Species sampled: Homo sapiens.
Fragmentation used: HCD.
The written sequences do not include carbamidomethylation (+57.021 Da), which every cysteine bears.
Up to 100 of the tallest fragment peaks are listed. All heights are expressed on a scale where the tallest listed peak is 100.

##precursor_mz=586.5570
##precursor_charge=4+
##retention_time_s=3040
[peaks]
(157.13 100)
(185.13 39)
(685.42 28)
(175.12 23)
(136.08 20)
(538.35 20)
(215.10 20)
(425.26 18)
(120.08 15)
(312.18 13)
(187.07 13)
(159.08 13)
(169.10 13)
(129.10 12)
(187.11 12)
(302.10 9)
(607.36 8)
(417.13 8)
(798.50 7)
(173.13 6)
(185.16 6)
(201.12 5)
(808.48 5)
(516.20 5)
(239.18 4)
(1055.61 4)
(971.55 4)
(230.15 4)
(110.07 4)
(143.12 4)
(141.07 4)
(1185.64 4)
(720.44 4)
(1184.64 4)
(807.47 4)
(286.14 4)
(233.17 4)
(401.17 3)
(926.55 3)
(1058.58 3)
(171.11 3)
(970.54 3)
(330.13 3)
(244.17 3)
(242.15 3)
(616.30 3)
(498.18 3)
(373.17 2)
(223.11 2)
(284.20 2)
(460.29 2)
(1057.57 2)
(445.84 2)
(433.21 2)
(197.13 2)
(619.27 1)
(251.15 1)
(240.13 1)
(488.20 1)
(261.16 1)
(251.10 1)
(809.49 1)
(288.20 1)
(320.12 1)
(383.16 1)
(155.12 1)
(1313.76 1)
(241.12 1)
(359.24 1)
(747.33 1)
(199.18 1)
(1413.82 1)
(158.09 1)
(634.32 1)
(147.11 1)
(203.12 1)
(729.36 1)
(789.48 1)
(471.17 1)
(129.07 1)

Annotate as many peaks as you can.
y_1+ +R at 175.12; y_2+ +H at 312.18; y_3+ +L at 425.26; y_4+ +L at 538.35; y_5+ +F at 685.42; y_6+ +I at 798.50; y_7+ +Q at 926.55; y_8+ +E at 1055.61; y_9+ +E at 1184.64; b_2+ +AL at 185.13; b_3+ +V at 284.20; y_1-NH3+ at 158.09; y_4-NH3++ at 261.16; a_2+ at 157.13; DA-CO internal at 159.08; DA internal at 187.07; VD-CO internal at 187.11; VD internal at 215.10; TK internal at 230.15; QI internal at 242.15; LH internal at 251.15; VDA internal at 286.14; DAD internal at 302.10; DDV internal at 330.13; VDAD internal at 401.17; DADD internal at 417.13; imm(H) at 110.07; imm(F) at 120.08; y_9+ iso1 at 1185.64

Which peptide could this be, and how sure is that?
ALVDADDVMTKEEQIFLLHR (confident)

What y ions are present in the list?
y1, y2, y3, y4, y5, y6, y7, y8 and y9.

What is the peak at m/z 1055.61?
m/z 1055.61 corresponds to y_8+, i.e. the last 8 residues (EQIFLLHR), charge 1+.

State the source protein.
Parathyroid hormone/parathyroid hormone-related peptide receptor (PTH1R, Q03431), residues 24 to 43.